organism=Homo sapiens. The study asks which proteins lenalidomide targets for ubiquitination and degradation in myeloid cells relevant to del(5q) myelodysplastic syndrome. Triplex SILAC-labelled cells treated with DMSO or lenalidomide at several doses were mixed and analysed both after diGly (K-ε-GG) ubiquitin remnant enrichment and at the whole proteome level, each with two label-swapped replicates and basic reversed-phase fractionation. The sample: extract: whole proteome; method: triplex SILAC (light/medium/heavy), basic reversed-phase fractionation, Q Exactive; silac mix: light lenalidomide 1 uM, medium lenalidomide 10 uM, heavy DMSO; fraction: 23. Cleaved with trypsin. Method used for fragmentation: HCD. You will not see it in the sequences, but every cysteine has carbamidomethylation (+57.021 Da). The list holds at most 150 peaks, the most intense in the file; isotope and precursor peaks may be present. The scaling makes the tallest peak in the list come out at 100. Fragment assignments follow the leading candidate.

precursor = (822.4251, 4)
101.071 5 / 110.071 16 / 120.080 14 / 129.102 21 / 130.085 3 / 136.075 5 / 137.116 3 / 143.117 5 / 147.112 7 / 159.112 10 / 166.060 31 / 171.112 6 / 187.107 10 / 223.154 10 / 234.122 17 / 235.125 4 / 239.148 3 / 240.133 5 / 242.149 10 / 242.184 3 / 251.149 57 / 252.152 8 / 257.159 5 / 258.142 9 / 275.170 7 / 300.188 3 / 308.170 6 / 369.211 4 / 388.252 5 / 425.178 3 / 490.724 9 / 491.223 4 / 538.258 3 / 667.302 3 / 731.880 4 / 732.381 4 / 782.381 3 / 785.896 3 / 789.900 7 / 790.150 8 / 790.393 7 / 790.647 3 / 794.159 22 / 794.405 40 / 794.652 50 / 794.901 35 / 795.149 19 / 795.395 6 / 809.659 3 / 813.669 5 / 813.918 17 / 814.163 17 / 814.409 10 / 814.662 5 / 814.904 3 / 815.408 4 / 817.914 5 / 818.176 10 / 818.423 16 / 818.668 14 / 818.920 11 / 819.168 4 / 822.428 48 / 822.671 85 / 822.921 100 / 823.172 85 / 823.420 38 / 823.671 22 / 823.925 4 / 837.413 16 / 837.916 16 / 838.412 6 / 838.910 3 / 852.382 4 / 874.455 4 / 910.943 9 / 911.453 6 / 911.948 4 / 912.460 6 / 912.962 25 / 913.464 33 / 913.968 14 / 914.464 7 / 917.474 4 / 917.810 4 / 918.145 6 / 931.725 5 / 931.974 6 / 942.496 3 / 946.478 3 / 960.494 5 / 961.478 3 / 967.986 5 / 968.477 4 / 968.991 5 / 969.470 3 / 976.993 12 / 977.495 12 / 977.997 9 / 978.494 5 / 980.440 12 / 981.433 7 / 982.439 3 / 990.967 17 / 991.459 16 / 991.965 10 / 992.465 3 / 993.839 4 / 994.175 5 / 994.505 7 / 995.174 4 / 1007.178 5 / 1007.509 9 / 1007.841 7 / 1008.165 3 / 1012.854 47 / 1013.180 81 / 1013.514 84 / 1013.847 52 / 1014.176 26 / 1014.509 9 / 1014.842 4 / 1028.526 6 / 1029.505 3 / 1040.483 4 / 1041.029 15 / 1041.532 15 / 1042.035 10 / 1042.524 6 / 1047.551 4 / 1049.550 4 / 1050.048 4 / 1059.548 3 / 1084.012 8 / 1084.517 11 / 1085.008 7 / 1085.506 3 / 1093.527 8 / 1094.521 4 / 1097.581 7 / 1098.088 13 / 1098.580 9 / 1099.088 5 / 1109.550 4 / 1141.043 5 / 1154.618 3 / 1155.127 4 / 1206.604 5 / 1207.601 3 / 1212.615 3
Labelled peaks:
mz,ion
147.112,y1
275.170,y2
388.252,y3
782.381,y6
1028.526,y8
912.962,y15++
976.993,y16++
1041.029,y17++
1097.581,y18++
993.839,y25+++
1012.854,y26+++
251.149,b2
308.170,b3
538.258,b5
667.302,b6
852.382,b8
980.440,b9
490.724,b9++
1093.527,b10
1206.604,b11
731.880,b13++
129.102,y1-H2O
130.085,y1-NH3
257.159,y2-H2O
258.142,y2-NH3
967.986,y16-H2O++
223.154,a2
817.914,p-H2O++++
818.176,p-NH3++++
822.428,p++++
425.178,int HGTE
101.071,Imm-Q
110.071,Imm-H
120.080,Imm-F
252.152,b2 isotope
491.223,b9++ isotope
732.381,b13++ isotope
818.423,p-NH3++++ isotope
818.668,p-NH3++++ 2nd isotope
818.920,p-NH3++++ 3rd isotope
913.464,y15++ isotope
913.968,y15++ 2nd isotope
914.464,y15++ 3rd isotope
977.495,y16++ isotope
977.997,y16++ 2nd isotope
978.494,y16++ 3rd isotope
994.175,y25+++ isotope
994.505,y25+++ 2nd isotope
1013.180,y26+++ isotope
1013.514,y26+++ 2nd isotope
1013.847,y26+++ 3rd isotope
1041.532,y17++ isotope
1042.035,y17++ 2nd isotope
1094.521,b10 isotope
1098.088,y18++ isotope
1207.601,b11 isotope
Likeliest peptide: IHGTEEGQQILKQPVSERLDFVCSFLQK (99%)
Modifications: only the fixed ones | Elemental formula: C145H232N40O45S | Theoretical neutral mass: 3285.6816 Da | Precursor error: -3.1 ppm | Cleavages seen: 15 of 27 | Neutral mass: 3285.671 Da